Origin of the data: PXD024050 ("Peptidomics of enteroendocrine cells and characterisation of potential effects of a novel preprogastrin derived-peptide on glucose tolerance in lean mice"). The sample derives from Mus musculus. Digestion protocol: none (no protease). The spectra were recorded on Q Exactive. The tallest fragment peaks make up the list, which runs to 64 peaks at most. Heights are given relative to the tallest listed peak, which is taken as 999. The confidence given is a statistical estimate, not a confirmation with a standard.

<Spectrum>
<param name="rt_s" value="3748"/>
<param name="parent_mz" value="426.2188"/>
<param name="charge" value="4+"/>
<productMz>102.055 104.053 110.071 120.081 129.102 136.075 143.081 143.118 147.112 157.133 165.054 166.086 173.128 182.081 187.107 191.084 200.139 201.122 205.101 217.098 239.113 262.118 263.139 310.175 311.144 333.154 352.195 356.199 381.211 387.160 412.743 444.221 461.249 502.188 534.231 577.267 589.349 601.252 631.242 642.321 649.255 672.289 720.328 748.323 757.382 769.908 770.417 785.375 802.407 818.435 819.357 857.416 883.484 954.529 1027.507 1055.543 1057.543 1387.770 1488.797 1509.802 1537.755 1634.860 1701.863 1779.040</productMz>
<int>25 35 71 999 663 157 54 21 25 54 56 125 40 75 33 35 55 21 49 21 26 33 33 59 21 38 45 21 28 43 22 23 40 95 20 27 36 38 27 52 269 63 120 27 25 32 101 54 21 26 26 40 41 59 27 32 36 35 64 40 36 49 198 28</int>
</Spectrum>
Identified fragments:
182.08 → y1 +Y
310.18 → y2 +K
381.21 → y3 +A
642.32 → y5 +NF
770.42 → y6 +K
954.53 → y8 +AL
534.23 → b4
649.26 → b5 +D
748.32 → b6 +V
819.36 → b7 +A
1537.76 → y13-17
631.24 → b5-18
720.33 → a6
1701.86 → parent
200.14 → int AK
262.12 → int NF
333.15 → int NFA
387.16 → int DRD
461.25 → int KNFA
502.19 → int DRDD
120.08 → Imm-F
136.08 → Imm-Y
Putative peptide: FDRDDVALKNFAKY
Estimated probability: 0.99
Modified residues: none; Theoretical neutral mass: 1700.8522 Da; Mass error: -3.6 ppm; Backbone bonds with an ion: 9 of 13; Source protein: Ferritin heavy chain (Fth1, P09528); Precursor neutral mass: 1700.846 Da